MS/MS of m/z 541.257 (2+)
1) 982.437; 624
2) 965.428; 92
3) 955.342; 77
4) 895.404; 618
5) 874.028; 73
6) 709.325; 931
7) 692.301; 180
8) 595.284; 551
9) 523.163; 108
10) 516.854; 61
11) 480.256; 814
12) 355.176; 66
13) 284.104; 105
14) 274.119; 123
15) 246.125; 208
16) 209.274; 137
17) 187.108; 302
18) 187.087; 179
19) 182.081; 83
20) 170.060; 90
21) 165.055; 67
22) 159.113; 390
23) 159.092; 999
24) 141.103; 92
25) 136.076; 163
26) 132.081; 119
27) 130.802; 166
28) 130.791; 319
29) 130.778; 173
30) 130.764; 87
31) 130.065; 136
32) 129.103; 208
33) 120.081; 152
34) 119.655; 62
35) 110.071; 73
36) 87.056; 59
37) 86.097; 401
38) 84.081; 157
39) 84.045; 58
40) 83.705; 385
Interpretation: VSWNDARAY
Reliability: secure, 99%
Mods: none | Chemical formula: C48H68N14O15 | Calculated monoisotopic mass: 1080.4989 Da | Intensity explained: 63% | Bonds covered: 6 of 8 | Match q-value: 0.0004 | Species: Homo sapiens | Precursor neutral mass: 1080.499 Da
Peak identities: 87.056 imm N, 136.076 imm Y, 159.092 imm W, 159.113 a2, 182.081 y1, 187.108 b2, 246.125 internal SW-CO, 274.119 internal SW, 355.176 b3-H2O, 480.256 y4, 595.284 y5, 692.301 y6-NH3, 709.325 y6, 895.404 y7, 982.437 y8

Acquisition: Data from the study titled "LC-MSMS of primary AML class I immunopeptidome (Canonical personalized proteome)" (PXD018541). This one is from Homo sapiens. Experimental condition: material: leukemic blasts; clinical group: acute myeloid leukemia; extract: MHC class I peptides. Was there a digestion step? No, the peptides were measured without protease treatment. What were the spectra measured on? Q Exactive HF.